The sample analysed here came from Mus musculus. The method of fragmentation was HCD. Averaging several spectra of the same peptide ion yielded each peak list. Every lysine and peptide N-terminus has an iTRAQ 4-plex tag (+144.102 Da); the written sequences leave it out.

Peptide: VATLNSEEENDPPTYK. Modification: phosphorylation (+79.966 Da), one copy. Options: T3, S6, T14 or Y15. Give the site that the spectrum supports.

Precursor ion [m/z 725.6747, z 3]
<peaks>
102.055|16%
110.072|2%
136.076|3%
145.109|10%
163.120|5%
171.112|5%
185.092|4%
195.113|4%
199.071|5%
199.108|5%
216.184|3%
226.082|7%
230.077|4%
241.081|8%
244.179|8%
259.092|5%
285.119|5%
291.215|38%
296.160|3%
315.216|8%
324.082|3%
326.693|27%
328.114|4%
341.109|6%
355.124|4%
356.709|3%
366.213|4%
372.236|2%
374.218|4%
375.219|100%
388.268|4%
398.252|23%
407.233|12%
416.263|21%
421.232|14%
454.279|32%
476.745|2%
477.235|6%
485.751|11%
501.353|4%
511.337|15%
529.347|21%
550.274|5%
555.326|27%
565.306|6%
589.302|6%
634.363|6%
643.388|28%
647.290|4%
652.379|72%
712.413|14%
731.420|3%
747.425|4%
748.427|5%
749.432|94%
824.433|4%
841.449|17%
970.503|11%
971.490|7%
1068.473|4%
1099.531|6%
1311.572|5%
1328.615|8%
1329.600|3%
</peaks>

ion(s): b3 at 416.263, b4 at 529.347 and b5 at 643.388 | fits: S6 | does not fit: T3. The site that agrees with y5++ at 375.219, y4 at 652.379 and y5 at 749.432 is S6 and not T14. y5++ at 375.219, y4 at 652.379 and y5 at 749.432 will fit S6 but will not fit Y15. S6 is the modified position, so the peptide reads VATLNS[Phospho]EEENDPPTYK.

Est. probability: 0.99
Explained peaks: 102.055 (imm. E); 136.076 (imm. Y); 145.109 (intact tag); 171.112 (internal-PT-CO); 195.113 (internal-PP); 199.108 (internal-PT); 216.184 (a1); 230.077 (internal-ND); 241.081 (internal-EE-H2O); 244.179 (b1); 259.092 (internal-EE); 291.215 (y1); 296.160 (internal-PPT); 315.216 (b2); 326.693 (y4++); 366.213 (y5-H2O++); 375.219 (y5++); 388.268 (a3); 398.252 (b3-H2O); 416.263 (b3); 454.279 (y2); 501.353 (a4); 511.337 (b4-H2O); 529.347 (b4); 555.326 (y3); 634.363 (y4-H2O); 643.388 (b5); 652.379 (y4); 712.413 (b6-H3PO4); 731.420 (y5-H2O); 749.432 (y5); 841.449 (b7-H3PO4); 970.503 (b8-H3PO4); 1068.473 (b8); 1099.531 (b9-H3PO4); 1328.615 (b11-H3PO4); 1329.600 (b11-H3PO4 isotope)